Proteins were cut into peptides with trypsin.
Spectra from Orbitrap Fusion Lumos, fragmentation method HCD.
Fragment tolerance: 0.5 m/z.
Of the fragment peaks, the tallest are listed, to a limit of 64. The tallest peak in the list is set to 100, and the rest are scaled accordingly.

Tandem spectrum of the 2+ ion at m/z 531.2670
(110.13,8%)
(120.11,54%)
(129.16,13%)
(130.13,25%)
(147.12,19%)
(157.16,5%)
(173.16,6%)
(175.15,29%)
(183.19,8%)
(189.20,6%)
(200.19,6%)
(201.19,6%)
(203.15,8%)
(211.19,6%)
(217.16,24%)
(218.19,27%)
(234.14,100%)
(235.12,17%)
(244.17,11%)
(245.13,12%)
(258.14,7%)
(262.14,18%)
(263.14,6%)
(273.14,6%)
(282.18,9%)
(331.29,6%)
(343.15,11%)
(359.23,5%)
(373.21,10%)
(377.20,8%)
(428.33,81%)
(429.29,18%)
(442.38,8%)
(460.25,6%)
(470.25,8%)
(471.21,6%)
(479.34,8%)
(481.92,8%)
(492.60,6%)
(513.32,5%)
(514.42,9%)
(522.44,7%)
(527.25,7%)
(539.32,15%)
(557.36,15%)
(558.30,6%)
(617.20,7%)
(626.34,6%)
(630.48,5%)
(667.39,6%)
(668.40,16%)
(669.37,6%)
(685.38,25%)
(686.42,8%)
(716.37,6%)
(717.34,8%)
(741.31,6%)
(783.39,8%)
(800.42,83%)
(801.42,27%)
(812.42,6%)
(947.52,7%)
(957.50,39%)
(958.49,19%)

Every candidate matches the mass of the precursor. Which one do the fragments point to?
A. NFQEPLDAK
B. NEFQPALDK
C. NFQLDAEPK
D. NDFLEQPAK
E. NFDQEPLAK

E; NFDQEPLAK. The b and y ions that match come to 5 for A, 5 for B, 6 for C, 6 for D and 11 for E.

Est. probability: 0.99
Explained peaks: 120.11 [imm. F]; 129.16 [y1-H2O]; 130.13 [y1-NH3]; 147.12 [y1]; 200.19 [y2-H2O]; 218.19 [y2]; 234.14 [a2]; 244.17 [b2-H2O]; 245.13 [b2-NH3]; 262.14 [b2]; 331.29 [y3]; 343.15 [y6^2]; 359.23 [b3-H2O]; 377.20 [b3]; 428.33 [y4]; 429.29 [y4 iso1]; 522.44 [parent-H2O^2]; 539.32 [y5-H2O]; 557.36 [y5]; 558.30 [y5 iso1]; 617.20 [b5-NH3]; 667.39 [y6-H2O]; 668.40 [y6-NH3]; 669.37 [y6-NH3 iso1]; 685.38 [y6]; 686.42 [y6 iso1]; 783.39 [y7-NH3]; 800.42 [y7]; 801.42 [y7 iso1]; 947.52 [y8]